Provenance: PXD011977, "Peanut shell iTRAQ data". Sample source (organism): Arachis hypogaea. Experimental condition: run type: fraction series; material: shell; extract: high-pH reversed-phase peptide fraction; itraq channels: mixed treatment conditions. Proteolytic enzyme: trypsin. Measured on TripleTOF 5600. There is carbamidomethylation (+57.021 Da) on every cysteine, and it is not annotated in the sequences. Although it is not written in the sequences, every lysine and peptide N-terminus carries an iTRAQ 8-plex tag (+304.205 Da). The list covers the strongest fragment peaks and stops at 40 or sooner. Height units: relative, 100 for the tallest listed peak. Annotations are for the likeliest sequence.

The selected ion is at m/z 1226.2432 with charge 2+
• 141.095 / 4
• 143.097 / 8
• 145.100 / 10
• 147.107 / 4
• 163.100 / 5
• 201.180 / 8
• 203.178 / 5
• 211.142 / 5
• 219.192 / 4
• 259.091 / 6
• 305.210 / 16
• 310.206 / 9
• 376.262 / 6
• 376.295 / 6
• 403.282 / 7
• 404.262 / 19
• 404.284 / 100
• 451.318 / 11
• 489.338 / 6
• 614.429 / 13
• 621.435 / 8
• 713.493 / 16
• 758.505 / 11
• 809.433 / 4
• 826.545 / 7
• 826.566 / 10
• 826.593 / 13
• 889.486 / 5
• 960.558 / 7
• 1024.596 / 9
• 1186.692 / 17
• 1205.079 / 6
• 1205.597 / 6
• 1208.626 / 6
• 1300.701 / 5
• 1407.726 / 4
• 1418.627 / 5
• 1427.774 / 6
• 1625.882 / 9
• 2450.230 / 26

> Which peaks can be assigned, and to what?
376.295 a1 | 404.284 b1 | 451.318 y1 | 614.429 b3 | 621.435 y3 | 713.493 b4 | 826.566 b5 | 960.558 y6 | 1024.596 y16²⁺ | 1300.701 y9 | 1625.882 y12

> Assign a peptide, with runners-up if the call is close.
VPLVIPEVNPEAMHGIK
Probability correct: 0.99